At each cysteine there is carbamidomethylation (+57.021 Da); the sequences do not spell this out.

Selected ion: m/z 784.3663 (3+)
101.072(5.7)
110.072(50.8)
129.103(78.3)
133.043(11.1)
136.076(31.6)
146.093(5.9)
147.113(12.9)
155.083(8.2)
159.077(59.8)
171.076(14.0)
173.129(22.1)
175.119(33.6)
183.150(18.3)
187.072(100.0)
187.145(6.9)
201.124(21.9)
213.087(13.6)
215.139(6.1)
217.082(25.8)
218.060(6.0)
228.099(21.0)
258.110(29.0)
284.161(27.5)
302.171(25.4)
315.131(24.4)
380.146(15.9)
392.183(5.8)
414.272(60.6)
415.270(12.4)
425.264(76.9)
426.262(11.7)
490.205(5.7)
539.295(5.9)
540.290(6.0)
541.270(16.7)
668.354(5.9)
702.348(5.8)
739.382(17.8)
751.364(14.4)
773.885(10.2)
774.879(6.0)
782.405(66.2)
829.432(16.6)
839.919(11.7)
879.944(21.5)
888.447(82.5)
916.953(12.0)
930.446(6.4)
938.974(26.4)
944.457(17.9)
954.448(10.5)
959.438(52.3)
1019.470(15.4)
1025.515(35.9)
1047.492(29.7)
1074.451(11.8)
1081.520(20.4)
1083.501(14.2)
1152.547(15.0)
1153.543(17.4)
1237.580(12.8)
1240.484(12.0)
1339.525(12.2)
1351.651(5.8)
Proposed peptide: DAAGCTPDGRLPDASQAQDHLR
P(correct): 99%
Modifications: only the fixed ones
Molecular formula: C94H151N33O36S
Monoisotopic mass: 2350.0720 Da
Mass error: +2.1 ppm
Backbone bonds with an ion: 13 of 21
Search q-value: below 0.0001
Protein match: Cytochrome c peroxidase, mitochondrial (ccp-1, Q7SDV9)
Protein's organism: Neurospora crassa
Fragment matches: {"187.072": "b2", "888.447": "y16^2+", "425.264": "y3", "782.405": "y14^2+", "159.077": "a2", "110.072": "Imm-H", "1025.515": "y9", "175.119": "y1", "1047.492": "y19^2+", "258.110": "b3", "938.974": "y17^2+", "315.131": "b4", "739.382": "y6", "213.087": "int(PD)", "839.919": "y15^2+", "133.043": "Imm-C(cam)", "773.885": "y14-17^2+", "930.446": "y17-17^2+", "218.060": "int(GC)", "540.290": "y4", "539.295": "int(PDGRL)", "668.354": "y5", "101.072": "Imm-Q"}

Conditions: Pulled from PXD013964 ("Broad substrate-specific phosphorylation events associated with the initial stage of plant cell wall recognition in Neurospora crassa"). Species of origin: Neurospora crassa. Sample conditions: strain: FGSC 2489; genotype: wild type; medium: Vogel's salts, pre-grown on 2% sucrose; treatment: cellobiose; dose: 0.5%; time: 2 minute. Proteins were cut into peptides with trypsin. For these measurements the instrument was Q Exactive.